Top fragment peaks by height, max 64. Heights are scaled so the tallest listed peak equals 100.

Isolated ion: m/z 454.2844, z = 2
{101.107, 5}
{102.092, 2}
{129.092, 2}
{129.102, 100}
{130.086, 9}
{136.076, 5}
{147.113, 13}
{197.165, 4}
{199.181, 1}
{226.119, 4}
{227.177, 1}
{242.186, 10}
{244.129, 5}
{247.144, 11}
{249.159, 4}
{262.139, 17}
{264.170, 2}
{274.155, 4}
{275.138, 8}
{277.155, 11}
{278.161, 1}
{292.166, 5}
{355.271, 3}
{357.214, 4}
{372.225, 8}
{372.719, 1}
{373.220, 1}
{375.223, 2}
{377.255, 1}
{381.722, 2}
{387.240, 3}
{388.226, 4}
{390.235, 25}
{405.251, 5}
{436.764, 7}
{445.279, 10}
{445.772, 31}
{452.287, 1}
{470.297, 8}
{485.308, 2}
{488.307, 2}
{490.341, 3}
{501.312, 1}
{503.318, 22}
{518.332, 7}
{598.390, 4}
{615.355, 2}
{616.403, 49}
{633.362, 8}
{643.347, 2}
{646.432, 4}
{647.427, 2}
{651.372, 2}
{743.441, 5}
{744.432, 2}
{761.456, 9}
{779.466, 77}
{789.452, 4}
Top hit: KYLLKDK 99%
Modified residues: none; Calculated monoisotopic mass: 906.5539 Da; Matched intensity: 90%; Cleavages seen: 6 of 6; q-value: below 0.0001; Protein's organism: Akkermansia muciniphila; Measured neutral mass: 906.554 Da; Order not fixed by the main ion series: none
Peak assignments:
101.11 a1
129.10 y1-18
130.09 y1-17
136.08 Y immonium
147.11 y1
199.18 int(LL-28)
227.18 int(LL)
242.19 int(LK)
244.13 y2-18
249.16 int(YL-28)
262.14 y2
264.17 a2
274.16 b2-18
275.14 b2-17
277.16 int(YL)
292.17 b2
355.27 int(LLK)
357.21 int(LKD)
372.23 y3-18
372.72 b6-17^2
377.26 a3
381.72 y6-17^2
387.24 b3-18
388.23 b3-17
390.24 y3
405.25 b3
445.28 prec-18^2
445.77 prec-17^2
470.30 int(LLKD)
485.31 y4-18
490.34 a4
501.31 b4-17
503.32 y4
518.33 b4
598.39 y5-18
616.40 y5
646.43 b5
743.44 b6-18
744.43 b6-17
761.46 b6
779.47 y6

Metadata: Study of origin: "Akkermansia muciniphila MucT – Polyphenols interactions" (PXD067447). Material from Akkermansia muciniphila ATCC BAA-835 was analysed. The proteins had been digested by trypsin. The peptide ions were fragmented by HCD; the mass spectrometer was Orbitrap Exploris 480.